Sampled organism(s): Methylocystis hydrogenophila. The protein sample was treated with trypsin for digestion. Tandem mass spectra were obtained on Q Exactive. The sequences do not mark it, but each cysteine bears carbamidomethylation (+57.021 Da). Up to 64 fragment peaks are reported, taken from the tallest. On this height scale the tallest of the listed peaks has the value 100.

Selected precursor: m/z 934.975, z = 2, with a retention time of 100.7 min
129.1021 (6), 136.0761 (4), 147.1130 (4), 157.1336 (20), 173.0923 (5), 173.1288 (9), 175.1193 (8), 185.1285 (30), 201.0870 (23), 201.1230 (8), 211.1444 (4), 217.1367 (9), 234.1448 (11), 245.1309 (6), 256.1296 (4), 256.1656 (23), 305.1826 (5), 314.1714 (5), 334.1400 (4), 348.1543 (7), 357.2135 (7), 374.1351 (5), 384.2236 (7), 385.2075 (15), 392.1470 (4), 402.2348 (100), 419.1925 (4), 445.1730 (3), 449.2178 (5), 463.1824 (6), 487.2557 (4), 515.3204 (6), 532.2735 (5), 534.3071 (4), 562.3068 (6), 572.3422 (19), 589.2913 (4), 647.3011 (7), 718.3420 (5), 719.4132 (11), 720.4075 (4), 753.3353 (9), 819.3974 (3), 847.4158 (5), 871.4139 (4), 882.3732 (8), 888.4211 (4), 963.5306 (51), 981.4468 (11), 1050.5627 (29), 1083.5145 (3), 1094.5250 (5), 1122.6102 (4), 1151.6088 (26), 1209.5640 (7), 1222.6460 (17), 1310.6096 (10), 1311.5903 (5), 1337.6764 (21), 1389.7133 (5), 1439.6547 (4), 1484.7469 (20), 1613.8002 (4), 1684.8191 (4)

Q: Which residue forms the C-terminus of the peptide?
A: That is lysine (K).

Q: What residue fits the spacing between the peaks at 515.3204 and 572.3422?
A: Between the peaks lies a gap of 57.0218, matching glycine (G), for which the residue mass is 57.0215.

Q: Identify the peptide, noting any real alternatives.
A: ALAEFDATSPFFGLPASK
Certainty: 99%

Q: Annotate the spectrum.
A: 147.1130 = y1, 234.1448 = y2, 305.1826 = y3, 402.2348 = y4, 515.3204 = y5, 572.3422 = y6, 719.4132 = y7, 963.5306 = y9, 1050.5627 = y10, 1151.6088 = y11, 1222.6460 = y12, 1337.6764 = y13, 1484.7469 = y14, 1613.8002 = y15, 1684.8191 = y16, 185.1285 = b2, 256.1656 = b3, 385.2075 = b4, 532.2735 = b5, 647.3011 = b6, 718.3420 = b7, 819.3974 = b8, 129.1021 = y1-H2O, 384.2236 = y4-H2O, 157.1336 = a2, 357.2135 = a4, 173.0923 = internal-AT, 201.0870 = internal-AE, 211.1444 = internal-LP, 245.1309 = internal-PF, 256.1296 = internal-PAS, 314.1714 = internal-LAE, 334.1400 = internal-FDA, 348.1543 = internal-AEF, 374.1351 = internal-EFD-H2O, 392.1470 = internal-EFD, 449.2178 = internal-PFFG, 463.1824 = internal-AEFD, 562.3068 = internal-PFFGL

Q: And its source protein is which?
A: DUF4159 domain-containing protein (F7D13_00505, A0ABX6EF96, Methylocystis rosea), residues 423 to 440; number of other genes with the same peptide: 1.

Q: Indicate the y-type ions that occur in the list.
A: y1, y2, y3, y4, y5, y6, y7, y9, y10, y11, y12, y13, y14, y15 and y16.